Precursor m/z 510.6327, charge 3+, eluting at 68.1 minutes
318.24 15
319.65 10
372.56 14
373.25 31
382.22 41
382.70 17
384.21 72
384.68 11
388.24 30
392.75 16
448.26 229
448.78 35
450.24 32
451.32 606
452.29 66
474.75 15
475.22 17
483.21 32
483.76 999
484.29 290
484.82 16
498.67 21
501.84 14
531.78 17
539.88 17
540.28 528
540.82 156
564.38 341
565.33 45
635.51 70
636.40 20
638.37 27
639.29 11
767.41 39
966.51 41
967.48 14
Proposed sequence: [TMTpro]-DFAEQALK[TMTpro] (prob. 98%)
Theoretical neutral mass: 1528.8746 Da
Share of listed intensity explained: 80%
Backbone bonds with an ion: 5 of 7
Species: Streptomyces formicae
Neutral mass: 1528.876 Da
Interpreted peaks:
373.25	y(4)-18(2+)
382.22	y(4)(2+)
384.21	b(4)(2+)
448.26	b(5)(2+)
451.32	y(1)
452.29	y(1)+i
483.76	b(6)(2+)
540.28	b(7)(2+)
564.38	y(2)
565.33	y(2)+i
635.51	y(3)
636.40	y(3)+i
638.37	b(3)
639.29	b(3)+i
767.41	b(4)
966.51	b(6)
967.48	b(6)+i

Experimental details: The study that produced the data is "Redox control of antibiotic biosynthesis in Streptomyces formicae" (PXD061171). Species sampled: Streptomyces formicae. Sample details: material: whole-cell biomass; medium: SFM agar; time: 5 days growth. The protease here was trypsin. Recorded with CID fragmentation (instrument: Orbitrap Eclipse). Fragment masses are of low resolution, good to about 0.5 m/z.